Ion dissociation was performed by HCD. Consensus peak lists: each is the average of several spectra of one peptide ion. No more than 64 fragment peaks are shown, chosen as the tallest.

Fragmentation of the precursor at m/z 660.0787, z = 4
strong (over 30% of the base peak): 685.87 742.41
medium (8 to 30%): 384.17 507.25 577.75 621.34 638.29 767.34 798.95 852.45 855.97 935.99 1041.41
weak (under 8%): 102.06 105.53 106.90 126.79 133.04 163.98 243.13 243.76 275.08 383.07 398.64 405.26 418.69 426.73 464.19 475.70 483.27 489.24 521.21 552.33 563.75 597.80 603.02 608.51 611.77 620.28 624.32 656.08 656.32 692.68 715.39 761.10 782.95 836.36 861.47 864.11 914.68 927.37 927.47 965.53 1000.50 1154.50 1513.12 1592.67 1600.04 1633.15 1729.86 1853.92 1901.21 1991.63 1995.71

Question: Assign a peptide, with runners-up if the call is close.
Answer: (itraq4)-SSTSMEC(cam)NILEYLLHYFNK(itraq4)
Probability correct: 99%

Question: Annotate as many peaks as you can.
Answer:
imm. E 102.06
imm. C(cam) 133.04
internal LE 243.13
internal C(cam)N 275.08
y2 405.26
y5++ 426.73
y6++ 483.27
b4-H2O 489.24
b4 507.25
y3 552.33
b5-H2O 620.28
y8++ 621.34
y13+++ 624.32
b5 638.29
y9++ 685.87
y4 715.39
y10++ 742.41
b6 767.34
y11++ 798.95
y5 852.45
y12++ 855.97
b7 927.37
y13-NH3++ 927.47
y13++ 935.99
y6 965.53
y14++ 1000.50
b8 1041.41
b9 1154.50

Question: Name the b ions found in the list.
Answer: b4, b5, b6, b7, b8 and b9.

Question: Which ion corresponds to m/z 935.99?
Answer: The signal at m/z 935.99 is annotated y13++: the last 13 residues (CNILEYLLHYFNK), charge 2+.

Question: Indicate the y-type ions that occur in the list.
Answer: y2, y3, y4, y5, y6, y8, y9, y10, y11, y12, y13 and y14.